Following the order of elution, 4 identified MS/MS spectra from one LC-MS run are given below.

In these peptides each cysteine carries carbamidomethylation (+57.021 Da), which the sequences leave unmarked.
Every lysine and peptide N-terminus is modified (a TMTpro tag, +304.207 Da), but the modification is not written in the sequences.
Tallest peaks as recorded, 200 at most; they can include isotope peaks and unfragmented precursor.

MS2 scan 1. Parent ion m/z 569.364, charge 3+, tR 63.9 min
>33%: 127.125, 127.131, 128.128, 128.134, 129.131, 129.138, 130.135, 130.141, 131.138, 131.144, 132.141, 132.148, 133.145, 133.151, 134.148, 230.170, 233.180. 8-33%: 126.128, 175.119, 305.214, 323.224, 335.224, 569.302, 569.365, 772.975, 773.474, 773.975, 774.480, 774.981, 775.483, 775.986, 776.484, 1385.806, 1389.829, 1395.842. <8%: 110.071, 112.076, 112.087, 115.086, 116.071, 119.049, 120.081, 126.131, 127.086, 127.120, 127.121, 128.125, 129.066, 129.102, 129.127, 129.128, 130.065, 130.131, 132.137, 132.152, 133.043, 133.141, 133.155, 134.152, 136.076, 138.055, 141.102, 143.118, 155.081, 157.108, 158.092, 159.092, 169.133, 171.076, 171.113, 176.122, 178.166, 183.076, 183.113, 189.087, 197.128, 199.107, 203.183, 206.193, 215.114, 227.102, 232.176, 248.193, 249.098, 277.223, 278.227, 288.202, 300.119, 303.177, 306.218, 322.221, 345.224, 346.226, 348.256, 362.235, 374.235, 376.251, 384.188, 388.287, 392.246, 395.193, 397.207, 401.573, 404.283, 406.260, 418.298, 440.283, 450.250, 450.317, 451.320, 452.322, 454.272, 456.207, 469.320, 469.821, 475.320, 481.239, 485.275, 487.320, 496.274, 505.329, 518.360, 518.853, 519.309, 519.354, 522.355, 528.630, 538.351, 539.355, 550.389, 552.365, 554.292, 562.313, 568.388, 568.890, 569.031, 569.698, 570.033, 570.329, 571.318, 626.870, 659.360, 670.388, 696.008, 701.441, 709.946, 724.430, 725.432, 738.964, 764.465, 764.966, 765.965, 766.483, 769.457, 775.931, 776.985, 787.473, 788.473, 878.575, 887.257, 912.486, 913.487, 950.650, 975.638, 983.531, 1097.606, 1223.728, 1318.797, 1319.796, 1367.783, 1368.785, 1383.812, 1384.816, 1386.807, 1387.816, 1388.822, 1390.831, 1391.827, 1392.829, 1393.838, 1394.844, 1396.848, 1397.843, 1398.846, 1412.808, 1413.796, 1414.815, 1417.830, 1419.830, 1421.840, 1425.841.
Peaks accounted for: 112.087 (Imm-R-NH3), 126.128 (reporter), 126.131 (reporter), 127.120 (reporter), 127.121 (reporter), 127.125 (reporter), 127.131 (reporter), 128.125 (reporter), 128.128 (reporter), 128.134 (reporter), 129.127 (reporter), 129.128 (reporter), 129.131 (reporter), 129.138 (reporter), 130.131 (reporter), 130.135 (reporter), 130.141 (reporter), 131.138 (reporter), 131.144 (reporter), 132.137 (reporter), 132.141 (reporter), 132.148 (reporter), 132.152 (reporter), 133.141 (reporter), 133.145 (reporter), 133.151 (reporter), 133.155 (reporter), 134.148 (reporter), 134.152 (reporter), 157.108 (y1-H2O+), 158.092 (y1-NH3+), 175.119 (y1+), 176.122 (y1+ M+1), 288.202 (y2+), 305.214 (tag ion), 306.218 (tag ion M+1), 345.224 (y3+), 346.226 (y3+ M+1), 392.246 (b1+), 469.320 (b3++), 469.821 (b3++ M+1), 487.320 (b2-H2O+), 505.329 (b2+), 518.853 (b4++), 519.354 (b4++ M+1), 554.292 (y5-NH3+), 569.365 (precursor+++), 569.698 (precursor+++ M+1), 570.033 (precursor+++ M+2), 571.318 (y5+), 670.388 (y6+), 709.946 (b8++), 766.483 (b9++), 769.457 (y7+)
Putative IDs: {"SLKVVPEGIR": "90%"}
Cleavages seen: 8 of 9
Order not fixed by the main ion series: P6-E7

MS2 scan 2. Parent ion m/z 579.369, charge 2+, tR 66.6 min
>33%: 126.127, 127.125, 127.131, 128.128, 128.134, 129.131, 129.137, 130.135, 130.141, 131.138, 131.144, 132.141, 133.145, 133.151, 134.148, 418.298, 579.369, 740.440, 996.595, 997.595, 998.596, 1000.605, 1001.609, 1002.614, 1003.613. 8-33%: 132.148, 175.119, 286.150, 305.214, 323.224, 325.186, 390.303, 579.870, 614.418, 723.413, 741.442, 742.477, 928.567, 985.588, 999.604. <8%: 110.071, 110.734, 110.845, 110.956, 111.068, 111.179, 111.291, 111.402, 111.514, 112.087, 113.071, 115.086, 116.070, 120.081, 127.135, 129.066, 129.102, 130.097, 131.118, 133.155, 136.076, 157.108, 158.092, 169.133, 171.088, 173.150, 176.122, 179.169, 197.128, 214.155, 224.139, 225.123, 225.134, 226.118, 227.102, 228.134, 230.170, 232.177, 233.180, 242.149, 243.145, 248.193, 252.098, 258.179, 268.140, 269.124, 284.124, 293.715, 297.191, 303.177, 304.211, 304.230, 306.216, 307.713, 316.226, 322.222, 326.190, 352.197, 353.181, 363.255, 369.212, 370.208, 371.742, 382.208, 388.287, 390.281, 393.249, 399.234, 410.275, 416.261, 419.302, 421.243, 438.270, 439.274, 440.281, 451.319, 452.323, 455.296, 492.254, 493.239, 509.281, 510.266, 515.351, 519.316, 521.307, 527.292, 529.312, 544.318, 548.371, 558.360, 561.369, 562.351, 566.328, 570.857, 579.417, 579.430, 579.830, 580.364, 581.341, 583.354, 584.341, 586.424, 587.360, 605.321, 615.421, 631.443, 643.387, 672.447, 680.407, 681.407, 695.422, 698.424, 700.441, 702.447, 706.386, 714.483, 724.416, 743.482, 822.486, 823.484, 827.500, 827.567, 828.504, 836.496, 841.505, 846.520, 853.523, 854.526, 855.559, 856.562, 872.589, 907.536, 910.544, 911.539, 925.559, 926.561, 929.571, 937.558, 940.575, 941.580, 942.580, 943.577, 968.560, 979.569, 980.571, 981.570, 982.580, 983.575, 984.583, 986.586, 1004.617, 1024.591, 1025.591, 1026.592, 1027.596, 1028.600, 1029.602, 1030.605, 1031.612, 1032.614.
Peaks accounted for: 112.087 (Imm-R-NH3), 126.127 (reporter), 127.125 (reporter), 127.131 (reporter), 127.135 (reporter), 128.128 (reporter), 128.134 (reporter), 129.131 (reporter), 129.137 (reporter), 130.135 (reporter), 130.141 (reporter), 131.138 (reporter), 131.144 (reporter), 132.141 (reporter), 132.148 (reporter), 133.145 (reporter), 133.151 (reporter), 133.155 (reporter), 134.148 (reporter), 157.108 (y1-H2O+), 158.092 (y1-NH3+), 175.119 (y1+), 176.122 (y1+ M+1), 286.150 (y2-NH3+), 303.177 (y2+), 305.214 (tag ion), 306.216 (tag ion M+1), 325.186 (internal PVQ), 326.190 (internal PVQ M+1), 370.208 (internal QLQ), 390.303 (a1+), 399.234 (y3-NH3+), 416.261 (y3+), 418.298 (b1+), 419.302 (b1+ M+1), 438.270 (internal PVQL), 439.274 (internal PVQL M+1), 515.351 (b2+), 527.292 (y4-NH3+), 544.318 (y4+), 566.328 (internal PVQLQ), 570.857 (precursor-NH3++), 579.369 (precursor++), 586.424 (a3+), 614.418 (b3+), 615.421 (b3+ M+1), 643.387 (y5+), 714.483 (a4+), 723.413 (y6-NH3+), 724.416 (y6-NH3+ M+1), 740.440 (y6+), 741.442 (y6+ M+1), 742.477 (b4+), 743.482 (b4+ M+1), 827.567 (a5+), 855.559 (b5+), 856.562 (b5+ M+1)
Putative IDs: {"LPVQLQR": "95%"}
Cleavages seen: 6 of 6
Order not fixed by the main ion series: none

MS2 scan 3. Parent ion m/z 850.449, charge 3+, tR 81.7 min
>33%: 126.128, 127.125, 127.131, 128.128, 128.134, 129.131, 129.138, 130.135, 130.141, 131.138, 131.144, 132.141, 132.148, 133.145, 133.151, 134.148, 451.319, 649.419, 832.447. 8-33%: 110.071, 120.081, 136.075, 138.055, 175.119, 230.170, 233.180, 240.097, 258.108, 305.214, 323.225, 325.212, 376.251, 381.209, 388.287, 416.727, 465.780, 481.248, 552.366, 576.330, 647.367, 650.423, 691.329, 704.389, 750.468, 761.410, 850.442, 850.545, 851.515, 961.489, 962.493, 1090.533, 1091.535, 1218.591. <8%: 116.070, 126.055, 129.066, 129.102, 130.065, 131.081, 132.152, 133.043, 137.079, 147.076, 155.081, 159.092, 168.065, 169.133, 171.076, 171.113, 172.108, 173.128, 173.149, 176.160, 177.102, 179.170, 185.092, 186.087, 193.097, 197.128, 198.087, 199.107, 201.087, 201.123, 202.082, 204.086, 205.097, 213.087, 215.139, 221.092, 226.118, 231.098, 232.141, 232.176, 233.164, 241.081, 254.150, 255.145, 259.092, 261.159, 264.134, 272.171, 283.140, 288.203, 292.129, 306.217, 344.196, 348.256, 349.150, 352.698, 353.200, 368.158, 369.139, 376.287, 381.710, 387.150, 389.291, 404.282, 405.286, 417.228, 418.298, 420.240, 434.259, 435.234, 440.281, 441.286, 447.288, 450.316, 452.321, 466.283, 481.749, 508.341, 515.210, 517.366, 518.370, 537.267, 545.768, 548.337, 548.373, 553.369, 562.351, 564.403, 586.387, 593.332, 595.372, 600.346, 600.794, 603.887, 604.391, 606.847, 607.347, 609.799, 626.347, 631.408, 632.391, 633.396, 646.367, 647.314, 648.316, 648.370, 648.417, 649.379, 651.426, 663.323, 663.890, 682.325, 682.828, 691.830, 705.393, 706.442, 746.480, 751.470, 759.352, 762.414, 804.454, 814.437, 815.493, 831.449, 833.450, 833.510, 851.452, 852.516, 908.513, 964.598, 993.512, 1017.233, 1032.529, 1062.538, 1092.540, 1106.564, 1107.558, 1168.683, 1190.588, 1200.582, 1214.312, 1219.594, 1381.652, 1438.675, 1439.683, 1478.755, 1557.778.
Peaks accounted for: 120.081 (Imm-F), 126.128 (reporter), 127.125 (reporter), 127.131 (reporter), 128.128 (reporter), 128.134 (reporter), 129.066 (internal AG), 129.131 (reporter), 129.138 (reporter), 130.135 (reporter), 130.141 (reporter), 131.138 (reporter), 131.144 (reporter), 132.141 (reporter), 132.148 (reporter), 132.152 (reporter), 133.145 (reporter), 133.151 (reporter), 134.148 (reporter), 136.075 (Imm-Y), 137.079 (Imm-Y M+1), 171.113 (internal TP-CO), 177.102 (internal GF-CO), 186.087 (internal AGG), 193.097 (internal YG-CO), 197.128 (internal LT-H2O), 199.107 (internal TP), 201.087 (internal AE), 205.097 (internal GF), 215.139 (internal LT), 221.092 (internal YG), 231.098 (internal EE-CO), 233.164 (internal FL-CO), 240.097 (internal EQ-H2O), 241.081 (internal EE-H2O), 258.108 (internal EQ), 259.092 (internal EE), 261.159 (internal FL), 264.134 (internal QY-CO), 292.129 (internal QY), 305.214 (tag ion), 306.217 (tag ion M+1), 325.212 (y3++), 348.256 (a1+), 349.150 (internal QYG), 368.158 (internal YGF), 369.139 (internal EEQ-H2O), 376.251 (b1+), 387.150 (internal EEQ), 447.288 (b2+), 451.319 (y1+), 452.321 (y1+ M+1), 548.337 (a3+), 552.366 (y2+), 553.369 (y2+ M+1), 576.330 (b3+), 631.408 (y3-H2O+), 632.391 (y3-NH3+), 647.367 (b4+), 648.370 (b4+ M+1), 649.379 (b4+ M+2), 649.419 (y3+), 650.423 (y3+ M+1), 651.426 (y3+ M+2), 704.389 (b5+), 705.393 (b5+ M+1), 750.468 (y4+), 751.470 (y4+ M+1), 761.410 (b6+), 762.414 (b6+ M+1), 804.454 (a7+), 814.437 (b7-H2O+), 832.447 (b7+), 833.450 (b7+ M+1), 833.510 (y5-H2O+), 961.489 (b8+), 962.493 (b8+ M+1), 964.598 (y6+), 1062.538 (a9+), 1090.533 (b9+), 1091.535 (b9+ M+1), 1092.540 (b9+ M+2), 1168.683 (y8+), 1190.588 (a10+), 1200.582 (b10-H2O+), 1218.591 (b10+), 1219.594 (b10+ M+1), 1381.652 (b11+), 1438.675 (b12+), 1439.683 (b12+ M+1)
Putative IDs: {"AAEAGGAEEQYGFLTTPTK": "99%"}
Cleavages seen: 17 of 18
Order not fixed by the main ion series: L14-T15

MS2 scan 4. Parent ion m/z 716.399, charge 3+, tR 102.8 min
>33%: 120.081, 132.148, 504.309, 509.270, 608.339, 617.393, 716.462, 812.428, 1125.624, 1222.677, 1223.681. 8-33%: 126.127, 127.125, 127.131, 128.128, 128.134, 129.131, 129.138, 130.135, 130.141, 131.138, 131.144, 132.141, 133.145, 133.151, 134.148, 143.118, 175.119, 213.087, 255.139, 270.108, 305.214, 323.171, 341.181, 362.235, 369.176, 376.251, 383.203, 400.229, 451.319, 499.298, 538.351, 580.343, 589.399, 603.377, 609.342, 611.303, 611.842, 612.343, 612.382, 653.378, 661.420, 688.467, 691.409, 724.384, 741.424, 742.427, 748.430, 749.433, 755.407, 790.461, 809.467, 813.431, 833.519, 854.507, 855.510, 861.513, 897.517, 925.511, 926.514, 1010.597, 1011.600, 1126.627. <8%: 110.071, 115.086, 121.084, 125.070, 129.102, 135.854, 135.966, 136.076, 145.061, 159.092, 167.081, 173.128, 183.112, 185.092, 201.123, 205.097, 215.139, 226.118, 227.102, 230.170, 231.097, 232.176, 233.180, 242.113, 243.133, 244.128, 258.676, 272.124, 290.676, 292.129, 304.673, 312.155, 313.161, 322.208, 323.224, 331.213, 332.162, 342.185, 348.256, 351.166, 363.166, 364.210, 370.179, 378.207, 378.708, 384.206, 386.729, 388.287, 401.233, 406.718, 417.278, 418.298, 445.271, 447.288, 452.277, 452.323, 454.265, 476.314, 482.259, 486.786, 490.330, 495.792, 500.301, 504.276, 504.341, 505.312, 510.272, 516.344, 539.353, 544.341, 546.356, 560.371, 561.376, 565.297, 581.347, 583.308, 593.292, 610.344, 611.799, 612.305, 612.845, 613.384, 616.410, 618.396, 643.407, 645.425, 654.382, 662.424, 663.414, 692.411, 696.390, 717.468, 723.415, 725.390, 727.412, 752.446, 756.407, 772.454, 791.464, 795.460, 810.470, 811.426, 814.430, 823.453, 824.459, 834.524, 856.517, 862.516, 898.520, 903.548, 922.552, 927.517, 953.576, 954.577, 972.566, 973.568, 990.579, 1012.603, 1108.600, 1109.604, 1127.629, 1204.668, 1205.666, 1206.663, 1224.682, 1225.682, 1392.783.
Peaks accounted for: 120.081 (Imm-F), 121.084 (Imm-F M+1), 126.127 (reporter), 127.125 (reporter), 127.131 (reporter), 128.128 (reporter), 128.134 (reporter), 129.131 (reporter), 129.138 (reporter), 130.135 (reporter), 130.141 (reporter), 131.138 (reporter), 131.144 (reporter), 132.141 (reporter), 132.148 (reporter), 133.145 (reporter), 133.151 (reporter), 134.148 (reporter), 175.119 (y1+), 185.092 (internal PD-CO), 205.097 (internal FG), 213.087 (internal PD), 215.139 (internal LE-CO), 226.118 (internal PQ), 243.133 (internal LE), 270.108 (internal PDG), 272.124 (internal DGV), 305.214 (tag ion), 362.235 (b1+), 369.176 (internal PDGV), 370.179 (internal PDGV M+1), 383.203 (y3-NH3+), 384.206 (y3-NH3+ M+1), 400.229 (y3+), 401.233 (y3+ M+1), 445.271 (b2-CH4SO+), 482.259 (internal PDGVL), 499.298 (y4+), 500.301 (y4+ M+1), 509.270 (b2+), 510.272 (b2+ M+1), 544.341 (b3-CH4SO+), 580.343 (a3+), 581.347 (a3+ M+1), 608.339 (b3+), 609.342 (b3+ M+1), 610.344 (b3+ M+2), 611.303 (internal PDGVLE), 611.842 (y11++), 612.305 (internal PDGVLE M+1), 612.343 (y11++ M+1), 612.382 (y5+), 612.845 (y11++ M+2), 613.384 (y5+ M+1), 691.409 (b4-CH4SO+), 692.411 (b4-CH4SO+ M+1), 723.415 (y6-H2O+), 727.412 (a4+), 741.424 (y6+), 742.427 (y6+ M+1), 748.430 (b5-CH4SO+), 749.433 (b5-CH4SO+ M+1), 755.407 (b4+), 756.407 (b4+ M+1), 812.428 (b5+), 813.431 (b5+ M+1), 814.430 (b5+ M+2), 854.507 (y7+), 855.510 (y7+ M+1), 856.517 (y7+ M+2), 861.513 (b6-CH4SO+), 862.516 (b6-CH4SO+ M+1), 897.517 (a6+), 898.520 (a6+ M+1), 925.511 (b6+), 926.514 (b6+ M+1), 927.517 (b6+ M+2), 953.576 (y8+), 954.577 (y8+ M+1), 1010.597 (y9+), 1011.600 (y9+ M+1), 1012.603 (y9+ M+2), 1108.600 (y10-NH3+), 1109.604 (y10-NH3+ M+1), 1125.624 (y10+), 1126.627 (y10+ M+1), 1127.629 (y10+ M+2), 1204.668 (y11-H2O+), 1205.666 (y11-H2O+ M+1), 1206.663 (y11-H2O+ M+2), 1222.677 (y11+), 1223.681 (y11+ M+1), 1224.682 (y11+ M+2), 1225.682 (y11+ M+3), 1392.783 (y13+)
Putative IDs: {"GM(ox)VFGIPDGVLELVPQR": "99%"}
Cleavages seen: 15 of 16
Order not fixed by the main ion series: P15-Q16

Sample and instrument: The sample was prepared from Homo sapiens. Digestion: trypsin. Precursors were fragmented using HCD; instrument: Orbitrap Exploris 480.